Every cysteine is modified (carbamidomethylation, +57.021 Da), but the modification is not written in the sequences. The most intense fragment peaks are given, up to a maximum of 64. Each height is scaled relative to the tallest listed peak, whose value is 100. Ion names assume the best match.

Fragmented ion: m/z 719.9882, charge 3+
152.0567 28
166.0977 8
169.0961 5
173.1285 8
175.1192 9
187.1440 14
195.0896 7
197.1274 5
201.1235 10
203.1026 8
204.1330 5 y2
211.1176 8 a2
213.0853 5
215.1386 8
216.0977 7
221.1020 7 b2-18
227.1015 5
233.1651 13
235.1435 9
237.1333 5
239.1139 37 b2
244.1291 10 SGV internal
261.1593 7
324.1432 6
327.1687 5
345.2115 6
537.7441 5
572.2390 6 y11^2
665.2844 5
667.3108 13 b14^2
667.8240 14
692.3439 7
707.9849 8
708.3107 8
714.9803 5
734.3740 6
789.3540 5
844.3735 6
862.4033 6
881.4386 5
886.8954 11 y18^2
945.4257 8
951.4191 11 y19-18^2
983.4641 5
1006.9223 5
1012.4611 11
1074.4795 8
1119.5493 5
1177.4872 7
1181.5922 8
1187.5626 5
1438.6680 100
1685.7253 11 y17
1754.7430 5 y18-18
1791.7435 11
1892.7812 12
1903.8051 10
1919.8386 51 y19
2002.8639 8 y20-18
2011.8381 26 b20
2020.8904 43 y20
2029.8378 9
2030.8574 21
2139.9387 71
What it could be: {"HTFSGVASVESSSGEAFHVGK with a calcium ion in place of two protons (+37.947 Da) (unlocalised)": 0.35}
Neutral mass: 2156.943 Da

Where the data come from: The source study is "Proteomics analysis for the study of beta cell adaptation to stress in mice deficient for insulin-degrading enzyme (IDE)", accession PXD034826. The origin of the sample is Mus musculus. Experimental condition: strain: NOD; material: pancreatic islets. enzyme=trypsin. Acquisition instrument: timsTOF. Fragment peaks have been charge-reduced to 1+ wherever their charge could be determined.